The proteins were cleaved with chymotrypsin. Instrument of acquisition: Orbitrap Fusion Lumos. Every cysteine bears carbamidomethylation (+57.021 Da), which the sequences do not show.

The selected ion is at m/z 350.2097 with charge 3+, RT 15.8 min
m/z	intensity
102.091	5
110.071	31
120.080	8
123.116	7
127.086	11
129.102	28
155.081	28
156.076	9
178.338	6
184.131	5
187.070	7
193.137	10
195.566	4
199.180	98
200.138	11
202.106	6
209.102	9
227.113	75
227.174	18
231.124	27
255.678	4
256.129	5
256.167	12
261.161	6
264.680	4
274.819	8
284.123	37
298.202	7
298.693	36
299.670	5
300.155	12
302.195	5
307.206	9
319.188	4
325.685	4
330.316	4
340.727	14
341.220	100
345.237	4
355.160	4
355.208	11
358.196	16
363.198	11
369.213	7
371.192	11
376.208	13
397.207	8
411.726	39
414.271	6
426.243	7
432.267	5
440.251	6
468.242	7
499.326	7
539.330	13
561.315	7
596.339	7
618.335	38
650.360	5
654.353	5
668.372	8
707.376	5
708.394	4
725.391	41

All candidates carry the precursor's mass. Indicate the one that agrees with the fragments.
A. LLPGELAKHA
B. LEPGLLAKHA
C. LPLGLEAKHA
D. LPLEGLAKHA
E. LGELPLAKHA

A, which is LLPGELAKHA. Count of matched b and y ions: 9 for A, 5 for B, 6 for C, 6 for D and 5 for E.

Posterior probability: 99%
Peak annotations: imm(H) (110.071), a2 (199.180), y2-H2O (209.102), y2 (227.113), b2 (227.174), y8^3 (274.819), internal PGE (284.123), internal GEL (300.155), y6-H2O^2 (325.685), y3 (355.208), y7^2 (363.198), internal GELA (371.192), internal LPGE (397.207), y8^2 (411.726), y4 (426.243), internal PGELA (468.242), y5 (539.330), internal PGELAK (596.339), y6-H2O (650.360), y6 (668.372), y7-H2O (707.376), y7 (725.391)